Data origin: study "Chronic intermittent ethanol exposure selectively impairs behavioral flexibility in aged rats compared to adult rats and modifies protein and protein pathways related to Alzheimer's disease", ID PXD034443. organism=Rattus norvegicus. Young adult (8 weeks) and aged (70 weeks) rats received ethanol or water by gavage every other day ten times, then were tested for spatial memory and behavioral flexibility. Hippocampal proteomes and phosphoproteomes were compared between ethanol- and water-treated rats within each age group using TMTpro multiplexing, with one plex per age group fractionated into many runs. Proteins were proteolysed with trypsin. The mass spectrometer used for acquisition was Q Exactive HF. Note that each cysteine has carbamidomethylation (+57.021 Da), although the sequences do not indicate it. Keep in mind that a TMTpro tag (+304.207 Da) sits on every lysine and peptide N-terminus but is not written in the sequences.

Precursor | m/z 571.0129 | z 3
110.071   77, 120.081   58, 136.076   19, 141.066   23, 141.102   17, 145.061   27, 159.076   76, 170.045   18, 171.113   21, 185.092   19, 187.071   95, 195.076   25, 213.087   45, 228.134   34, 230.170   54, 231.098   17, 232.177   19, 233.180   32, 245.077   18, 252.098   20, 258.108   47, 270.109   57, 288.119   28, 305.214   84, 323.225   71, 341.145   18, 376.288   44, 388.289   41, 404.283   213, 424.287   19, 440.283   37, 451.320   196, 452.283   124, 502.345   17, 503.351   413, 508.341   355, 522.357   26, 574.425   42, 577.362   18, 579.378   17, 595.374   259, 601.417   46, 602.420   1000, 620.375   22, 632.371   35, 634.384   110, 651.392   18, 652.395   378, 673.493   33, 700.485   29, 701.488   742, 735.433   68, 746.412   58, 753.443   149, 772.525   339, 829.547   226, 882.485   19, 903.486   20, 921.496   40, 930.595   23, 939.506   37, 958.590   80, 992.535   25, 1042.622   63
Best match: VVVVAGETGSGK (0.99)
Mods: only the fixed ones
Formula: C63[13C]14H133N15[15N]4O23
Calculated mass: 1710.0173 Da
Backbone bonds with an ion: 11 of 11
Source protein: ATP-dependent RNA helicase DHX29 (Dhx29, D3ZHW0)
Location: 590-601
Order not fixed by the main ion series: none
Fragment assignments: 141.066 (TG-H2O internal), 145.061 (GS internal), 159.076 (TG internal), 171.113 (VA internal), 187.071 (GE internal), 213.087 (ET-H2O internal), 228.134 (VAG internal), 231.098 (ET internal), 258.108 (AGE internal), 270.109 (GET-H2O internal), 288.119 (GET internal), 305.214 (intact tag), 376.288 (a1), 404.283 (b1), 451.320 (y1), 503.351 (b2), 508.341 (y2), 574.425 (a3), 577.362 (y3-H2O), 595.374 (y3), 602.420 (b3), 634.384 (y4-H2O), 652.395 (y4), 673.493 (a4), 701.488 (b4), 735.433 (y5-H2O), 753.443 (y5), 772.525 (b5), 829.547 (b6), 882.485 (y6), 921.496 (y7-H2O), 930.595 (a7), 939.506 (y7), 958.590 (b7), 992.535 (y8-H2O)